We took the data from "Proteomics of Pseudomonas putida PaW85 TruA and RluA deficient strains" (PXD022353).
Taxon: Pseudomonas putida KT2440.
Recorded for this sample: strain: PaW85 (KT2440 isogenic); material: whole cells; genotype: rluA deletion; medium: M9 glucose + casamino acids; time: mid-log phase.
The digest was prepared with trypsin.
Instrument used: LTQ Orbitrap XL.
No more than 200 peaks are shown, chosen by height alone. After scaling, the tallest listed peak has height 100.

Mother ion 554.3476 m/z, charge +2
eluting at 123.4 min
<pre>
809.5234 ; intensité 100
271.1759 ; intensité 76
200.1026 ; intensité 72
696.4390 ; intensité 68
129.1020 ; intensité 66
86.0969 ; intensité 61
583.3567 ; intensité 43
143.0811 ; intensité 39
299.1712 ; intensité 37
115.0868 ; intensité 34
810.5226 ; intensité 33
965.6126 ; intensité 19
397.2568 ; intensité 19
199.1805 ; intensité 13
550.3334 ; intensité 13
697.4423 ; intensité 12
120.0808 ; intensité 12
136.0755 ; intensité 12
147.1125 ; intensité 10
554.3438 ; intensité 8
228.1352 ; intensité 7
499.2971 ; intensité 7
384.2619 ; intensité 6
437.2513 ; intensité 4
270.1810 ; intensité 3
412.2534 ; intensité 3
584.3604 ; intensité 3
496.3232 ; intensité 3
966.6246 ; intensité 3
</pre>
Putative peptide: AAGVLLSVHLK
ID confidence: confident
Alternatives: none
Chemical formula: C51H90N14O13
Calculated monoisotopic mass: 1106.6812 Da
Explained intensity: 93%
Backbone bonds with an ion: 8 of 10
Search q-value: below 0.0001
Protein: Isocitrate dehydrogenase [NADP] (idh, Q88FS1)
Location: 246-256
Measured neutral mass: 1106.681 Da
Order not fixed by the main ion series: H9-L10
Peak assignments: 809.5234 [y(7)+], 271.1759 [a(4)+], 200.1026 [b(3)+], 696.4390 [y(6)+], 129.1020 [y(1)-H2O+], 86.0969 [immonium L/I], 583.3567 [y(5)+], 143.0811 [b(2)+], 299.1712 [b(4)+], 115.0868 [a(2)+], 810.5226 [y(7)+ iso1], 965.6126 [y(9)+], 397.2568 [y(3)+], 697.4423 [y(6)+ iso1], 147.1125 [y(1)+], 554.3438 [prec++], 228.1352 [internal-AGV], 384.2619 [a(5)+], 437.2513 [internal-LSVH], 270.1810 [internal-GVL], 412.2534 [b(5)+], 584.3604 [y(5)+ iso1], 496.3232 [y(4)+], 966.6246 [y(9)+ iso1]